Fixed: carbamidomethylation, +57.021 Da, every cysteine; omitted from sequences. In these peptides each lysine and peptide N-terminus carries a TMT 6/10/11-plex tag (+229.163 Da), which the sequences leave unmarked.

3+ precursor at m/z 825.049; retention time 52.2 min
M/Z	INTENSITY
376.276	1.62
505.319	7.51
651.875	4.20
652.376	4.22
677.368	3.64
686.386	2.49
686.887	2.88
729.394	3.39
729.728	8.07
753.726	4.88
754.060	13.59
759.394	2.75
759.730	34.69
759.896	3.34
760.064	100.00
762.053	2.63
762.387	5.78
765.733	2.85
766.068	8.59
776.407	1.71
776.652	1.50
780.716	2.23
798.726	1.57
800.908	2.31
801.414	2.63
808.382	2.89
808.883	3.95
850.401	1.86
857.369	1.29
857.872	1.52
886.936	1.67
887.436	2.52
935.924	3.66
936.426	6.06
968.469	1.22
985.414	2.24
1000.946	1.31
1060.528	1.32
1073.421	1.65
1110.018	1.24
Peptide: INTSDNAKS(ph)CS(ph)GDEK, probability 90%
Modifications: phosphorylation on S9 and phosphorylation on S11; Formula: C86[13C]12H166N23[15N]3O41P2S; Calculated mass: 2472.1213 Da; Intensity explained: 18%; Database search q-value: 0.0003; Protein: Trophozoite exported protein 1 (TEX1, Q6LFN2); Location: 279-293; Protein's organism: Plasmodium falciparum; Order not fixed by the main ion series: I1-D5, N6-K8, S9-S11, G12-D13
Peaks accounted for: 376.28 -> y1; 505.32 -> y2; 651.88 -> b8++; 652.38 -> b8++ M+1; 677.37 -> y4; 686.39 -> b9-H3PO4++; 686.89 -> b9-H3PO4++ M+1; 808.38 -> y10-H3PO4++; 808.88 -> y10-H3PO4++ M+1; 857.37 -> y10++; 857.87 -> y10++ M+1; 935.92 -> b13-H3PO4++; 936.43 -> b13-H3PO4++ M+1; 1073.42 -> y7-H3PO4

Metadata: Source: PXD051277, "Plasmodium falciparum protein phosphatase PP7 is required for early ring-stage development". Organism of origin: Plasmodium falciparum 3D7. Sample conditions: strain: 3D7 DiCre PP7-HA:loxP; material: schizonts (saponin-lysed parasite pellet); medium: RPMI 1640 with Albumax II in human erythrocytes; extract: SMOAC phosphopeptide enrichment, basic reversed-phase fractionation; tmt channels: vehicle (DMSO) vs rapamycin-induced PP7 disruption, 5 each; fraction: fraction 4. Digested with trypsin. Measured on Orbitrap Eclipse (CID).